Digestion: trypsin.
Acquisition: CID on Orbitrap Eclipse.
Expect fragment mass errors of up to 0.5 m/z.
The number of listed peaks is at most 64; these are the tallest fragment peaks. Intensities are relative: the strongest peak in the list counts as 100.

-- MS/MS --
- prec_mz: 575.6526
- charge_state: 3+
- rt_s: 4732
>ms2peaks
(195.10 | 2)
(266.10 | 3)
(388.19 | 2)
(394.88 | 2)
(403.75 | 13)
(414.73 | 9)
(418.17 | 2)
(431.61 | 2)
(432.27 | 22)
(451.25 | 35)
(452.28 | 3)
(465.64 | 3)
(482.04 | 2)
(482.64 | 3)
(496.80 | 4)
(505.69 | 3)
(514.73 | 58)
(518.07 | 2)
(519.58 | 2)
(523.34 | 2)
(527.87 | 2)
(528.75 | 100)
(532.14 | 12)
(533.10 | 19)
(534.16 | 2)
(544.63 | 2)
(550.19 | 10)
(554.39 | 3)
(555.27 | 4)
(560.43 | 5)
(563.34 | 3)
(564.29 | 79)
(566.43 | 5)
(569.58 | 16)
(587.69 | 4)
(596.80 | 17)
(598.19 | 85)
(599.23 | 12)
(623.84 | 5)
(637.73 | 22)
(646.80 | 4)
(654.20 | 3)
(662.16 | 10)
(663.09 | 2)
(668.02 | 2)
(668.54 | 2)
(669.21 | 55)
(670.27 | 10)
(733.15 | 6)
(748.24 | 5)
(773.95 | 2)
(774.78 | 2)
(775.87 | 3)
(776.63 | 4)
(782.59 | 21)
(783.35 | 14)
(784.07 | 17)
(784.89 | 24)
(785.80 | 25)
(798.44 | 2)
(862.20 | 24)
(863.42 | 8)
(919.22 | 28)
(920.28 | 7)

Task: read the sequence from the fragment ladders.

With m/z 575.6526 and charge 3+, the precursor has a neutral mass of 1723.936 Da.

b-ion ladder, read starting at the N-terminus, from a single proton (1.007):
b1 418.17: +417.16 = L/I with the terminal +304.21
b2 533.10: +114.93 = D
b3 662.16: +129.06 = E
b4 733.15: +70.99 = A
b5 862.20: +129.05 = E
b6 919.22: +57.02 = G
Whole peptide (MH+, less water) minus the last b ion: 787.71 = a stretch that the mass alone does not identify

From these steps alone: [TMTpro]-LDEAEG[787.71 Da]. Each L may be isoleucine.

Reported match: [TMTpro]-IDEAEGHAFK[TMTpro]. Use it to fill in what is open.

HAFK[TMTpro] accounts for the 787.71 gap (calc. 787.467).
Peptide mass: 1723.939 Da (calculated).

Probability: 99%
What each peak is:
598.19  y2+
669.21  y3+
403.75  y4++
432.27  y5++
496.80  y6++
532.14  y7++
596.80  y8++
654.20  y9++
418.17  b1+
533.10  b2+
662.16  b3+
733.15  b4+
862.20  b5+
431.61  b5++
919.22  b6+
528.75  b7++
564.29  b8++
637.73  b9++
519.58  b7-H2O++
451.25  y1+ or b6-H2O++
569.58  precursor-H2O+++
534.16  b2+ iso1
599.23  y2+ iso1
663.09  b3+ iso1
670.27  y3+ iso1
920.28  b6+ iso1